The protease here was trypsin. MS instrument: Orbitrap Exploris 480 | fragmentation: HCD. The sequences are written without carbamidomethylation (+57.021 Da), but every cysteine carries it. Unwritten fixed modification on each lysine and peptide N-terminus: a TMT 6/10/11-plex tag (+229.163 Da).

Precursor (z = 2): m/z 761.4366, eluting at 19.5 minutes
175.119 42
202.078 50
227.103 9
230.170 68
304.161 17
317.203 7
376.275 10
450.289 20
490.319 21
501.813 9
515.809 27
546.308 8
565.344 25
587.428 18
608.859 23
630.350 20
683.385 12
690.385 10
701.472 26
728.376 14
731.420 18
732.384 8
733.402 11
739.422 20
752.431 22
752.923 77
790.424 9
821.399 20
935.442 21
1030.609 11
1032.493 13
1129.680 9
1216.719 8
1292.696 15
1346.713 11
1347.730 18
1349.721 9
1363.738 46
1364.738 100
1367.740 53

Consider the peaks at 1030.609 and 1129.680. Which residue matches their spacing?
The peaks are 99.071 apart, matching valine (V) with residue mass 99.068.

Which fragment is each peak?
y1+ (175.119); y7+ (821.399); y8+ (935.442); b1+ (587.428); b2+ (701.472); b4++ (450.289); b5+ (1030.609); b5++ (515.809); b6+ (1129.680); b6++ (565.344); b7+ (1216.719); b7++ (608.859); parent-H2O++ (752.431); parent-NH3++ (752.923); tag ion (230.170)

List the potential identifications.
KNPTMVSMR
Probability: 0.99

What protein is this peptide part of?
DNA translocase FtsK (EU348_22085, A0A411DTH7, Chryseobacterium indologenes), residues 471 to 479; number of other genes with the same peptide: 5.

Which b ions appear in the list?
b1, b2, b4, b5, b6 and b7.

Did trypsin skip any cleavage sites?
The sequence shows 1: after K1.